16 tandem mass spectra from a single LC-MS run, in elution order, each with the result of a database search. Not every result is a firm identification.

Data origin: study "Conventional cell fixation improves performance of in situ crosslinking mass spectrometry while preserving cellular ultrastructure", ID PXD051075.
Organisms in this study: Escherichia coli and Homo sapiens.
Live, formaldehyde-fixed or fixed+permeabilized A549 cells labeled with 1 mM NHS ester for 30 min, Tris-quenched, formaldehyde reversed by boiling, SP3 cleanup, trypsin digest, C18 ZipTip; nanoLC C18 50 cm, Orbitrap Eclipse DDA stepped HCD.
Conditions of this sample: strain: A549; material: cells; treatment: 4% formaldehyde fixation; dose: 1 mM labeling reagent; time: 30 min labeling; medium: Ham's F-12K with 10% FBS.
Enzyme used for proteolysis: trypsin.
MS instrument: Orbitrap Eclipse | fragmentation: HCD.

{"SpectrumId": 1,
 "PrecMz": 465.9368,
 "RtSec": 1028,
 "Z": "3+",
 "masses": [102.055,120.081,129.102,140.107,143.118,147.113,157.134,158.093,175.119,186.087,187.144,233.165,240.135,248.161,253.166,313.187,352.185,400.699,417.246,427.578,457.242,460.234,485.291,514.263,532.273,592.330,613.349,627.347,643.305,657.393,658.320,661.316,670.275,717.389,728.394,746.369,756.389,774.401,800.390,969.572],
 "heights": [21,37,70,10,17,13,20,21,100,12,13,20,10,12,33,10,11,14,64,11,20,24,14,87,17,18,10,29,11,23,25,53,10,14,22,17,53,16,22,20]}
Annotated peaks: 147.113 = y1; 657.393 = y6; 969.572 = y9; 485.291 = y9^2; 613.349 = y13^2; 129.102 = y1-H2O; 143.118 = a2
Putative peptide: VAGGAAPSKPASAK[Propionyl]K
Match confidence: outside chance

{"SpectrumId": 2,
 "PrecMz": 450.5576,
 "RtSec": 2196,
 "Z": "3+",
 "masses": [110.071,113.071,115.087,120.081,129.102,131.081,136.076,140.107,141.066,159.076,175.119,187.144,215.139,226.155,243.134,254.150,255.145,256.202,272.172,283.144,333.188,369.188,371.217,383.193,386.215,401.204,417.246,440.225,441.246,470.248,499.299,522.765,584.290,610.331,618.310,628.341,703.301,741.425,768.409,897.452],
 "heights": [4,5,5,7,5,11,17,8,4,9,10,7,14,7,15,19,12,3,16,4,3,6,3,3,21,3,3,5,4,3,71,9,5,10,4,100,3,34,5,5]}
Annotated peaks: 175.119 = y1; 333.188 = y3; 470.248 = y4; 584.290 = y5; 768.409 = y6; 897.452 = y7; 522.765 = y8^2; 440.225 = y7-H2O^2; 115.087 = a2; 110.071 = imm H; 120.081 = imm F; 136.076 = imm Y
Putative peptide: AAYFEK[Propionyl]NHGTR
Match confidence: favoured

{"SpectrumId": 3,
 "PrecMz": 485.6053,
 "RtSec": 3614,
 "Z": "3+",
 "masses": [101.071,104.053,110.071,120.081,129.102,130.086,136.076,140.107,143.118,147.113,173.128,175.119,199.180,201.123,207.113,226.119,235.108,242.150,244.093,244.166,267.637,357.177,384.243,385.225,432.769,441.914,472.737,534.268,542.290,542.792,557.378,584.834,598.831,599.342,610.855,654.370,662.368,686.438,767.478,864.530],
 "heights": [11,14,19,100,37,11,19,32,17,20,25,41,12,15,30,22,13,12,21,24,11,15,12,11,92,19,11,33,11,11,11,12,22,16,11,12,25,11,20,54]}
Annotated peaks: 147.113 = y1; 244.166 = y2; 767.478 = y6; 384.243 = y6^2; 864.530 = y7; 432.769 = y7^2; 610.855 = y10^2; 654.370 = y11^2; 235.108 = b2; 129.102 = y1-H2O; 130.086 = y1-NH3; 207.113 = a2; 173.128 = int. SL-CO; 201.123 = int. SL; 242.150 = int. LQ; 244.093 = int. QD; 357.177 = int. LQD; 101.071 = imm Q; 120.081 = imm F
Putative peptide: FSLQDPPNK[Propionyl]KPK
Match confidence: uncertain
Other contenders: FSLQDPPNKK[Propionyl]PK - uncertain

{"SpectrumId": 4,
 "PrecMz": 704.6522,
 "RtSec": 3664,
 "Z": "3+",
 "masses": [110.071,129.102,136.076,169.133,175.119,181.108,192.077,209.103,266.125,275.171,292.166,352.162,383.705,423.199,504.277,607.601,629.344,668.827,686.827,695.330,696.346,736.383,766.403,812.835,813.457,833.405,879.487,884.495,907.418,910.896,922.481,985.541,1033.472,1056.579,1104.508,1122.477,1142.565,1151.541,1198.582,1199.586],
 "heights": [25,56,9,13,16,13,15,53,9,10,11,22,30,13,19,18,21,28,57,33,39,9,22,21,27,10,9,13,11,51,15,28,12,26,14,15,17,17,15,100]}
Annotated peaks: 175.119 = y1; 696.346 = y5; 833.405 = y6; 1122.477 = y8; 812.835 = y12^2; 910.896 = y14^2; 607.601 = y14^3; 292.166 = b2; 110.071 = imm H; 136.076 = imm Y
Putative peptide: YKPVC[Carbamidomethyl]N[Deamidated]QVEC[Carbamidomethyl]HPYFNR
Match confidence: favoured
Other contenders: YKPVC[Carbamidomethyl]NQ[Deamidated]VEC[Carbamidomethyl]HPYFNR - outside chance

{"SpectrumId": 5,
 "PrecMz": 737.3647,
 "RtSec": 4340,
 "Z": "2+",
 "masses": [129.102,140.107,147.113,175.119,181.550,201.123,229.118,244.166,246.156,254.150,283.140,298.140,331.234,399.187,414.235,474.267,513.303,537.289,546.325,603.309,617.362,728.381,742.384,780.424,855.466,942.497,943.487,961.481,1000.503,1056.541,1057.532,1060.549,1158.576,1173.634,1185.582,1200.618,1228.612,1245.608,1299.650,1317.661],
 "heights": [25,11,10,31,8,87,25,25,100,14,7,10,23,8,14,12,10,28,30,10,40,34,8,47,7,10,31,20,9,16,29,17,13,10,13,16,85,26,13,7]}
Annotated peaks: 147.113 = y1; 331.234 = y2; 546.325 = y4; 617.362 = y5; 780.424 = y6; 943.487 = y7; 1057.532 = y8; 1158.576 = y9; 1245.608 = y10; 229.118 = b2; 129.102 = y1-H2O; 298.140 = b3-H2O; 399.187 = b4-H2O; 201.123 = a2
Putative peptide: DISTNYYASQK[Propionyl]K
Match confidence: probable
Theoretical neutral mass: 1472.7147 Da

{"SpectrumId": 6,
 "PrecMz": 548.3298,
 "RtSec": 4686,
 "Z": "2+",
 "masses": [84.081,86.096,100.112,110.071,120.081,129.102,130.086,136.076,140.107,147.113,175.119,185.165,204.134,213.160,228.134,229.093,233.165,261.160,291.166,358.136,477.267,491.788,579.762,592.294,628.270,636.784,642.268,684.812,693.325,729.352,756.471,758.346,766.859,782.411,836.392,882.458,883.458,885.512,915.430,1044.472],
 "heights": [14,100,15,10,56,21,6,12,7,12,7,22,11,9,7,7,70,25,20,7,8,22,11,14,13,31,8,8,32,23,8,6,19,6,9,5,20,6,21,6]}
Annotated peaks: 175.119 = y1; 756.471 = y6; 885.512 = y7; 491.788 = y8^2; 86.096 = imm L/I
Putative peptide: IPELNK[Propionyl]VAR
Match confidence: favoured

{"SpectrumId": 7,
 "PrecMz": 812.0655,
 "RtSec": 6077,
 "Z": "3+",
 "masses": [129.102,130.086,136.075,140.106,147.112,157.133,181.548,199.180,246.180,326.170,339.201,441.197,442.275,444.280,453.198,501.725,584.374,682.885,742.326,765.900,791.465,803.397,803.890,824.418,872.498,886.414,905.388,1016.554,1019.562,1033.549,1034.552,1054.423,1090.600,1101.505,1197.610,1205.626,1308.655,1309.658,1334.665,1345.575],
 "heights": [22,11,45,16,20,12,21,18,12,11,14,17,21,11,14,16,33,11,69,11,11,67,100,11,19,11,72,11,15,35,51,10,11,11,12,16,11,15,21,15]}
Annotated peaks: nothing assigned
Putative peptide: no confident match

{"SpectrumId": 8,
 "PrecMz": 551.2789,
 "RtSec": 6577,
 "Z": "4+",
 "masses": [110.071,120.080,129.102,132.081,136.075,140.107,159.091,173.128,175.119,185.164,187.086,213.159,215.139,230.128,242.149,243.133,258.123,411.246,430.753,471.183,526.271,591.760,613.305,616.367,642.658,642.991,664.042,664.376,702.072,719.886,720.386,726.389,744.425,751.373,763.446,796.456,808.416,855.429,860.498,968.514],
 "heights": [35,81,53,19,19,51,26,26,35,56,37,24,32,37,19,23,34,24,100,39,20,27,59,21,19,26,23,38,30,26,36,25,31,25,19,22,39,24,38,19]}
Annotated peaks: 175.119 = y1; 411.246 = y3; 526.271 = y4; 613.305 = y5; 726.389 = y6; 855.429 = y7; 968.514 = y8; 258.123 = b2; 230.128 = a2; 110.071 = imm H; 159.091 = imm W
Putative peptide: AWQEK[Propionyl]NHPWLELSDVHR at M+1
Match confidence: probable
Theoretical neutral mass: 2200.0814 Da

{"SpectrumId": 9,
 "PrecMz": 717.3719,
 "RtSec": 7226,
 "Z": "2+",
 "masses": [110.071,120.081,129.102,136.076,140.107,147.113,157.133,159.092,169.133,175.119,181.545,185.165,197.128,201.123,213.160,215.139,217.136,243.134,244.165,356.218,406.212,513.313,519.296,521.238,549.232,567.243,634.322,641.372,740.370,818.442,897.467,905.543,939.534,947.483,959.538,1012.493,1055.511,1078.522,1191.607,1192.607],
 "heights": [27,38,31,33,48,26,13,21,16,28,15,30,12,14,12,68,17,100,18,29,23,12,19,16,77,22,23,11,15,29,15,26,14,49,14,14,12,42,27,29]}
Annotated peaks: 147.113 = y1; 406.212 = y3; 519.296 = y4; 634.322 = y5; 818.442 = y6; 947.483 = y7; 1078.522 = y8; 1191.607 = y9; 243.134 = b2; 356.218 = b3; 129.102 = y1-H2O; 215.139 = a2; 1192.607 = y9 iso1
Putative peptide: LELMEK[Propionyl]DLC[Carbamidomethyl]VK
Match confidence: probable
Theoretical neutral mass: 1432.7306 Da

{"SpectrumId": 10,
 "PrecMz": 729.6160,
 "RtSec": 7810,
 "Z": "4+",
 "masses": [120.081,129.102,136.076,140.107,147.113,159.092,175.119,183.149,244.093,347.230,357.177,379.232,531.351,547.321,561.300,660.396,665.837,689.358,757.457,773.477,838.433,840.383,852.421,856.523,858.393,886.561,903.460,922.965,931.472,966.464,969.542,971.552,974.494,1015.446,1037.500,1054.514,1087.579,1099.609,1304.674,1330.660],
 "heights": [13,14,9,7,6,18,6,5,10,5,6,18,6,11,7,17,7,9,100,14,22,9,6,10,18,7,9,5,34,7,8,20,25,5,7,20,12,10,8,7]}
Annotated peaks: 147.113 = y1; 347.230 = y3; 531.351 = y4; 660.396 = y5; 773.477 = y6; 886.561 = y7; 1304.674 = y10; 838.433 = y14^2; 931.472 = y15^2; 858.393 = b7; 1054.514 = b9; 1015.446 = b17^2; 129.102 = y1-H2O; 922.965 = y15-NH3^2; 840.383 = b7-H2O; 244.093 = int. GAD; 120.081 = imm F; 159.092 = imm W
Putative peptide: FVIHC[Carbamidomethyl]NSPVWGADKC[Carbamidomethyl]EELLEK[Propionyl]TVK
Match confidence: uncertain

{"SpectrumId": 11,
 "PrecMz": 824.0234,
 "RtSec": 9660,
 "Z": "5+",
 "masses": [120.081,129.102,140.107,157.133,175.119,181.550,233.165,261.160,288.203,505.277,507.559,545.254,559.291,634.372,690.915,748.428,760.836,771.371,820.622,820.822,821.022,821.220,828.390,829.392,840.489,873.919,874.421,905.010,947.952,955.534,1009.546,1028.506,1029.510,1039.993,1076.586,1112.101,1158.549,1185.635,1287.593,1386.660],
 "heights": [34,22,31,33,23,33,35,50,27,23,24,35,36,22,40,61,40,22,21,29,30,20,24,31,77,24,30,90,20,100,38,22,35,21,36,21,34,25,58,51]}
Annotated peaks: 175.119 = y1; 288.203 = y2; 634.372 = y10^2; 690.915 = y11^2; 748.428 = y12^2; 840.489 = y13^2; 905.010 = y14^2; 955.534 = y15^2; 1076.586 = y17^2; 1112.101 = y18^2; 1185.635 = y19^2; 559.291 = b5; 771.371 = b7; 760.836 = b13^2; 507.559 = b13^3; 545.254 = b14^3; 873.919 = b15^2; 1039.993 = b18^2; 874.421 = b22^3; 157.133 = a2; 820.622 = precursor-NH3^5; 233.165 = int. LF-CO; 261.160 = int. LF; 120.081 = imm F; 820.822 = precursor-NH3^5 iso1; 821.022 = precursor-NH3^5 iso2; 821.220 = precursor-NH3^5 iso3
Putative peptide: AIMKDPDDHTVC[Carbamidomethyl]HLLFANQTEK[Propionyl]DILLRPELEELR
Match confidence: uncertain

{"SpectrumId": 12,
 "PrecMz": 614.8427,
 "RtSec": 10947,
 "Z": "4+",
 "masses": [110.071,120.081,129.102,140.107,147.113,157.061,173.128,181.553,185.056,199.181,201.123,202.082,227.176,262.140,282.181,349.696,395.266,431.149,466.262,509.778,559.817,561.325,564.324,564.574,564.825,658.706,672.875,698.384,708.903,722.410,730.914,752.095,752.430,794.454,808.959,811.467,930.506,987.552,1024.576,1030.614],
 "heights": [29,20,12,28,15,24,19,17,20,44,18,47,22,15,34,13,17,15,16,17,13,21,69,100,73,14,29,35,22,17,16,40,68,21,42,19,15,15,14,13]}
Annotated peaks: 147.113 = y1; 262.140 = y2; 561.325 = y5; 698.384 = y6; 349.696 = y6^2; 811.467 = y7; 1024.576 = y9; 730.914 = y13^2; 930.506 = y16^2; 752.095 = y19^3; 564.324 = y19^4; 202.082 = b2; 129.102 = y1-H2O; 185.056 = b2-NH3; 395.266 = int. PK[Propionyl]I; 794.454 = int. PK[Propionyl]IWNV; 110.071 = imm H; 564.574 = y19^4 iso1; 564.825 = y19^4 iso2; 752.430 = y19^3 iso1
Putative peptide: SNPK[Propionyl]IWNVHSVLNVLHSLVDK at M+1
Match confidence: uncertain

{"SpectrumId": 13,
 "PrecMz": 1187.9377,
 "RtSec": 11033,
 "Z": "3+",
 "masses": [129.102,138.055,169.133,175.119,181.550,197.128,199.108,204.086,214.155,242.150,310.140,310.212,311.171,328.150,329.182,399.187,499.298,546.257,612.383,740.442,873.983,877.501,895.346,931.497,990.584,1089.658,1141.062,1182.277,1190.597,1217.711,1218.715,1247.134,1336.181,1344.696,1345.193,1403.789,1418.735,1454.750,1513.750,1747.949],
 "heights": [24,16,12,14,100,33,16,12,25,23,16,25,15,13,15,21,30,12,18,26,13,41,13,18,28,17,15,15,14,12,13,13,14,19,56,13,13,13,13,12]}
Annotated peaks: 175.119 = y1; 499.298 = y5; 612.383 = y6; 740.442 = y7; 877.501 = y8; 990.584 = y9; 1089.658 = y10; 1217.711 = y11; 1747.949 = y17; 931.497 = y18^2; 1344.696 = y26^2; 242.150 = b2; 329.182 = b3; 1454.750 = b14; 1336.181 = y26-NH3^2; 311.171 = b3-H2O; 214.155 = a2; 169.133 = int. PV-CO; 197.128 = int. PV; 199.108 = int. PT; 310.140 = int. PTE-H2O; 310.212 = int. PVL; 328.150 = int. PTE; 399.187 = int. PTEA; 546.257 = int. PTEAF; 1218.715 = y11 iso1; 1345.193 = y26^2 iso1
Putative peptide: QLSPTEAFPVLVGDMDNSGSLN[Deamidated]AQVIHQLGPGLR
Match confidence: uncertain
Other contenders: QLSPTEAFPVLVGDMDN[Deamidated]SGSLNAQVIHQLGPGLR - uncertain

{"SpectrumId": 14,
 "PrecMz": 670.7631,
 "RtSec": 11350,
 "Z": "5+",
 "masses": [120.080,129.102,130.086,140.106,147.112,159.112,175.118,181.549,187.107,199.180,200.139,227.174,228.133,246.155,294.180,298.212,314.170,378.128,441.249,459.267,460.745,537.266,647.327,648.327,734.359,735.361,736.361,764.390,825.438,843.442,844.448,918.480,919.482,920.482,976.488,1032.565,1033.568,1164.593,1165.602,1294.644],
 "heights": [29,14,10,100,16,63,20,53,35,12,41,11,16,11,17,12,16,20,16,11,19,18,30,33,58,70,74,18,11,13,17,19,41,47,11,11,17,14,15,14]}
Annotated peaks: 147.112 = y1; 537.266 = y4; 764.390 = y6; 1164.593 = y9; 228.133 = b2; 648.327 = b11^2; 129.102 = y1-H2O; 130.086 = y1-NH3; 200.139 = a2; 120.080 = imm F; 1165.602 = y9 iso1
Putative peptide: NLLESYHVPELIKDAHLLVESK[Propionyl]NLDFQK at M+1
Match confidence: outside chance

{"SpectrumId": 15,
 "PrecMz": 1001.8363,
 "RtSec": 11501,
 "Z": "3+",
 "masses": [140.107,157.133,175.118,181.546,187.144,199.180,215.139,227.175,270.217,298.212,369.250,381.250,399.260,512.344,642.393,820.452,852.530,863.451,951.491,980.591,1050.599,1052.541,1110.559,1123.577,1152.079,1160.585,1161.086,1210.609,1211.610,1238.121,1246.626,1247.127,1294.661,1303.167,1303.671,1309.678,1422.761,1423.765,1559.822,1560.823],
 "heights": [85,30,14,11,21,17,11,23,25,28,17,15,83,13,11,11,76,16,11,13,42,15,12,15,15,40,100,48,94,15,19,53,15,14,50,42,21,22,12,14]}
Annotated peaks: 1294.661 = y12; 227.175 = b2; 512.344 = b5; 199.180 = a2
Putative peptide: LLLATMESMNGGKLYSNAYLNDLAGCIK
Match confidence: outside chance

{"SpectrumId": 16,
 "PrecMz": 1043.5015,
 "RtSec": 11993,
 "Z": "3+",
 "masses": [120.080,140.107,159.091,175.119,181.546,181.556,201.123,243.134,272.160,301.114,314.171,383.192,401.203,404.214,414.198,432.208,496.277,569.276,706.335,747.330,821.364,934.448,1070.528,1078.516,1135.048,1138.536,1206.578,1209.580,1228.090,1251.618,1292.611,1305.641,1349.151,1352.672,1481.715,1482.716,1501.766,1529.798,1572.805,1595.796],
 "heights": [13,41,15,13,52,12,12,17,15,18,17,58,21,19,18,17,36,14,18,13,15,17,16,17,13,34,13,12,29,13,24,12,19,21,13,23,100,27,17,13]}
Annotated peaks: 569.276 = y4; 706.335 = y5; 1070.528 = y18^2; 1135.048 = y19^2; 1228.090 = y20^2; 1292.611 = y21^2; 1349.151 = y22^2; 432.208 = b5; 301.114 = b4-H2O; 414.198 = b5-H2O; 404.214 = a5; 272.160 = int. TLG; 314.171 = int. ALE; 401.203 = int. ETLG; 120.080 = imm F; 159.091 = imm W
Putative peptide: SSSGLLEWESK[Carboxymethyl]SDALETLGFLNHYQMK
Match confidence: outside chance